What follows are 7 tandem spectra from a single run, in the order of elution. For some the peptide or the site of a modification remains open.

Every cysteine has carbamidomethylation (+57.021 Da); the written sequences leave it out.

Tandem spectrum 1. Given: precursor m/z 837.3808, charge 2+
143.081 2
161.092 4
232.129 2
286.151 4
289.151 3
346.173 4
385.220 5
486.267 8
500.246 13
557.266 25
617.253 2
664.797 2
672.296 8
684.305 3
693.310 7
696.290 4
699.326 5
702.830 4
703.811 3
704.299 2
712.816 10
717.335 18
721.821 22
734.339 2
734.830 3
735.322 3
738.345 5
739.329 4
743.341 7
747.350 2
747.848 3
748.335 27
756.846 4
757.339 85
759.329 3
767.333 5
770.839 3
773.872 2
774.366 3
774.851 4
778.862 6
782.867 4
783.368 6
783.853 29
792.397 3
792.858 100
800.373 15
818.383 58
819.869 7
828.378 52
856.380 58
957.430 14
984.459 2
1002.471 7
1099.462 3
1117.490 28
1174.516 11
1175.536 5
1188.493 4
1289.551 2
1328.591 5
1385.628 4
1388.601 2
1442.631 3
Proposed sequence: ERVTACTPSDGPGGGAAA
P(correct): 99%
Assigned peaks: y2-H2O at 143.081; y2 at 161.092; y3 at 232.129; b2 at 286.151; y4 at 289.151; y5 at 346.173; b3 at 385.220; b4 at 486.267; y7 at 500.246; y8 at 557.266; b13^2 at 664.797; y9 at 672.296; b14-H2O^2 at 684.305; b14^2 at 693.310; b6-H2O at 699.326; b15-H2O^2 at 712.816; b6 at 717.335; b15^2 at 721.821; b16-H2O^2 at 748.335; b16^2 at 757.339; y10 at 759.329; b17-H2O^2 at 783.853; b17^2 at 792.858; b7-H2O at 800.373; b7 at 818.383; p-H2O^2 at 828.378; y11 at 856.380; y12 at 957.430; b9-H2O at 984.459; b9 at 1002.471; b10 at 1117.490; b11 at 1174.516; y14 at 1188.493; y15 at 1289.551; b13 at 1328.591; y16 at 1388.601; b15 at 1442.631

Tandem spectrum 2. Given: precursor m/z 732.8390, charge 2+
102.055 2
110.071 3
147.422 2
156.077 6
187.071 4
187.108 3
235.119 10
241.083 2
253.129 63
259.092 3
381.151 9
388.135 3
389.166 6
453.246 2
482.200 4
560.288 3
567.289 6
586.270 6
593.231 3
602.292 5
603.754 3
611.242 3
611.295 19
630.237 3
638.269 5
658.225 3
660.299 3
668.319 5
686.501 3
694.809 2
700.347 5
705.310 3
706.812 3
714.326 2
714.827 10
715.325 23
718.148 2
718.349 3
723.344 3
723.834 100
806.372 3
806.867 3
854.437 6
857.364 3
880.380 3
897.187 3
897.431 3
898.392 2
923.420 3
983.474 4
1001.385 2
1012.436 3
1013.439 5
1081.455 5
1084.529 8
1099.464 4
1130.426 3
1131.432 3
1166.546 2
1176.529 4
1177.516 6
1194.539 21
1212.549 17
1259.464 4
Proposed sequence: ENHTESTVNSLPH
P(correct): 99%
Assigned peaks: a1 at 102.055; immonium H at 110.071; y1 at 156.077; y2-H2O at 235.119; y2 at 253.129; b3 at 381.151; y4 at 453.246; b4 at 482.200; y5 at 567.289; b5-H2O at 593.231; y11-H2O^2 at 602.292; b5 at 611.242; y11^2 at 611.295; y12^2 at 668.319; p-H2O^2 at 723.834; y8 at 854.437; b8-H2O at 880.380; b8 at 898.392; y9 at 983.474; b9 at 1012.436; b10-H2O at 1081.455; y10 at 1084.529; b10 at 1099.464; b11-H2O at 1194.539; b11 at 1212.549

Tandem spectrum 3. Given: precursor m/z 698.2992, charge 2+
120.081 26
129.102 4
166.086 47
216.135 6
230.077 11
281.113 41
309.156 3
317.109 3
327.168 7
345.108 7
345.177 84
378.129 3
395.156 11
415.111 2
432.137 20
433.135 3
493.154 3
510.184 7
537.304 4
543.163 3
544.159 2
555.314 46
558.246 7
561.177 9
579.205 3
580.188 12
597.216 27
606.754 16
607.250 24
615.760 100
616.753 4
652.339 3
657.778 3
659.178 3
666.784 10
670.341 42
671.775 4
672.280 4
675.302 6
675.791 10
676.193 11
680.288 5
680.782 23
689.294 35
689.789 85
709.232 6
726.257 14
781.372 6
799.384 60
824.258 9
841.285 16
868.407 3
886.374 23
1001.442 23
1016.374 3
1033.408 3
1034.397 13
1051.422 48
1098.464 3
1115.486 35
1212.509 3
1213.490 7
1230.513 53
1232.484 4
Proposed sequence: KSEPLDESDNDF
P(correct): 99%
Assigned peaks: immonium F at 120.081; y1 at 166.086; b2 at 216.135; int DN at 230.077; y2 at 281.113; int SDN at 317.109; b3-H2O at 327.168; b3 at 345.177; y3-NH3 at 378.129; y3 at 395.156; int SDND at 432.137; y4-NH3 at 493.154; y4 at 510.184; b5-H2O at 537.304; b5 at 555.314; b10^2 at 558.246; y5-H2O at 579.205; y5-NH3 at 580.188; y5 at 597.216; b11-H2O^2 at 606.754; b11-NH3^2 at 607.250; b11^2 at 615.760; b6 at 670.341; p-H2O^2 at 689.294; p-NH3^2 at 689.789; y6-NH3 at 709.232; y6 at 726.257; b7-H2O at 781.372; b7 at 799.384; y7-NH3 at 824.258; y7 at 841.285; b8-H2O at 868.407; b9 at 1001.442; y9-H2O at 1033.408; y9-NH3 at 1034.397; y9 at 1051.422; b10-NH3 at 1098.464; b10 at 1115.486; b11-H2O at 1212.509; b11-NH3 at 1213.490; b11 at 1230.513

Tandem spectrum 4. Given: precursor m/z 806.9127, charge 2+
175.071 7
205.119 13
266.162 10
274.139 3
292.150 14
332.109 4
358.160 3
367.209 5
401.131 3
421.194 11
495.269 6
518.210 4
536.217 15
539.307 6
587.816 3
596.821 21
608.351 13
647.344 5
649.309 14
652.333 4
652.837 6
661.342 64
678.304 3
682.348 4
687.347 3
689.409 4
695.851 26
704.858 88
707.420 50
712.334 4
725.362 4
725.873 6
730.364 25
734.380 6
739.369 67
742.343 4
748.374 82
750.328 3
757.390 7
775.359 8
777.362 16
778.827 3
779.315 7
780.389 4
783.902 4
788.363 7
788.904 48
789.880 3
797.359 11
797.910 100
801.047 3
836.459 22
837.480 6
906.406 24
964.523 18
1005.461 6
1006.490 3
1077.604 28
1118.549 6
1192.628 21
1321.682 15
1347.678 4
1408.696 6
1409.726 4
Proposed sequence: KHTQLVEQLDESSV
P(correct): 99%
Assigned peaks: int SS at 175.071; y2 at 205.119; b2 at 266.162; y3-H2O at 274.139; y3 at 292.150; int DES at 332.109; int LDE at 358.160; b3 at 367.209; y4 at 421.194; b4 at 495.269; y5-H2O at 518.210; y5 at 536.217; b9^2 at 539.307; b10-H2O^2 at 587.816; b10^2 at 596.821; b5 at 608.351; y6 at 649.309; b11-H2O^2 at 652.333; b11-H2O^2 iso1 at 652.837; b11^2 at 661.342; b6-H2O at 689.409; b12-H2O^2 at 695.851; b12^2 at 704.858; b6 at 707.420; b13-H2O^2 at 739.369; b13^2 at 748.374; y7 at 777.362; p-H2O^2 at 797.910; b7 at 836.459; y8 at 906.406; b8 at 964.523; b9 at 1077.604; y10 at 1118.549; b10 at 1192.628; b11 at 1321.682; y12 at 1347.678; b12 at 1408.696

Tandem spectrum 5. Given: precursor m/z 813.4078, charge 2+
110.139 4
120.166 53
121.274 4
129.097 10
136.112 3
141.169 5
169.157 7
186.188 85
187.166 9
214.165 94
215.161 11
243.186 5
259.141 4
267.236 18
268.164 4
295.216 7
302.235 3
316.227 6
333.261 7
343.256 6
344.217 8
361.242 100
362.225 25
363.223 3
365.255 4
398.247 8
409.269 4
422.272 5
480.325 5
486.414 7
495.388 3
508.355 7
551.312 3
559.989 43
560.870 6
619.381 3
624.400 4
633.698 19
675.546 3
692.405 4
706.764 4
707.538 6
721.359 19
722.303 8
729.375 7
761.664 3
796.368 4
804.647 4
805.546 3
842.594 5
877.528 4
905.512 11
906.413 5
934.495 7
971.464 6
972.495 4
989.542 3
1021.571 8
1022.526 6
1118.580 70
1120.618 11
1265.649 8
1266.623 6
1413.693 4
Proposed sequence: NVFFPSGRPPHLEE
P(correct): 60%
Close rivals: another sequence or form (confidence 40%)
Assigned peaks: y6 at 721.359; y10 at 1118.580; y11 at 1265.649

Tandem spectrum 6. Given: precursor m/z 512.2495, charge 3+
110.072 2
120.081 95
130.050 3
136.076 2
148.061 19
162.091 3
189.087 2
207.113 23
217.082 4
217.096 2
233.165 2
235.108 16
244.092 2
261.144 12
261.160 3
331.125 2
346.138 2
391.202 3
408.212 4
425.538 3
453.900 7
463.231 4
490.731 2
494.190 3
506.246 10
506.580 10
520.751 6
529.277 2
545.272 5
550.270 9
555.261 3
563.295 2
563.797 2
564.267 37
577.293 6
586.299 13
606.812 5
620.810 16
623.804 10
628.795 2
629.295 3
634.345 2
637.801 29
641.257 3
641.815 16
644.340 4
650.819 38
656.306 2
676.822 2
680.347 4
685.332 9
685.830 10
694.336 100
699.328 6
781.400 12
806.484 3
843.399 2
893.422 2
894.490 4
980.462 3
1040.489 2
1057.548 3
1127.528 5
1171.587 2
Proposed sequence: FSENYIHVHFLE
P(correct): 99%
Assigned peaks: immonium H at 110.072; immonium F at 120.081; y1-H2O at 130.050; immonium Y at 136.076; y1 at 148.061; int SE-CO at 189.087; a2 at 207.113; int SE at 217.082; b2-H2O at 217.096; int FL-CO at 233.165; b2 at 235.108; int EN at 244.092; y2 at 261.144; int FL at 261.160; int SEN at 331.125; b3-H2O at 346.138; y6^2 at 391.202; y3 at 408.212; int SENY at 494.190; p-H2O^3 at 506.246; p-H2O^3 iso1 at 506.580; y8^2 at 529.277; y4 at 545.272; b9-H2O^2 at 555.261; b9^2 at 564.267; y9-H2O^2 at 577.293; y9^2 at 586.299; b10-H2O^2 at 628.795; b10-H2O^2 iso1 at 629.295; b10^2 at 637.801; b5 at 641.257; y10-H2O^2 at 641.815; y5 at 644.340; y10^2 at 650.819; b11-H2O^2 at 685.332; b11-NH3^2 at 685.830; b11^2 at 694.336; y6 at 781.400; y7 at 894.490; y8 at 1057.548; b9 at 1127.528; y9 at 1171.587

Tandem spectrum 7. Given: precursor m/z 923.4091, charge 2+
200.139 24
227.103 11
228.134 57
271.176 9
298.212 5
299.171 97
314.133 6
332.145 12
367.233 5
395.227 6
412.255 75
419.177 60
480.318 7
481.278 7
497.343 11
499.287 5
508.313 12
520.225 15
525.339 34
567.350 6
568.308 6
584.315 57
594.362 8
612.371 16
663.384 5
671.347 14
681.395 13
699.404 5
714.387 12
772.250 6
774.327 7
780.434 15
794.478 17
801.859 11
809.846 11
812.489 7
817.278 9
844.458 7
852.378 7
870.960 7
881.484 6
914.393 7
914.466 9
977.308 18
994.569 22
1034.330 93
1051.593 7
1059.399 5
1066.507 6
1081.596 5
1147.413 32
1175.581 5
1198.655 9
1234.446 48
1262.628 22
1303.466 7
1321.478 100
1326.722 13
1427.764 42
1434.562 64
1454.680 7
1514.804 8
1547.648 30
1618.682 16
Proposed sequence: NLALLSSLGCCHGAEDE
P(correct): 99%
Assigned peaks: a2 at 200.139; b2 at 228.134; a3 at 271.176; int LAL at 298.212; b3 at 299.171; b4-NH3 at 395.227; b4 at 412.255; a5 at 497.343; b5-NH3 at 508.313; b5 at 525.339; b6-H2O at 594.362; b6 at 612.371; b7-H2O at 681.395; b7 at 699.404; y14^2 at 774.327; b8-H2O at 794.478; y15^2 at 809.846; b8 at 812.489; y7 at 817.278; y8 at 977.308; y9 at 1034.330; y10 at 1147.413; y11 at 1234.446; y12-H2O at 1303.466; y12 at 1321.478; y13 at 1434.562; b14 at 1454.680; y14 at 1547.648; y15 at 1618.682

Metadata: Experimental condition: run type: standard. The fragments were produced by HCD. The sample consists of synthetic peptides.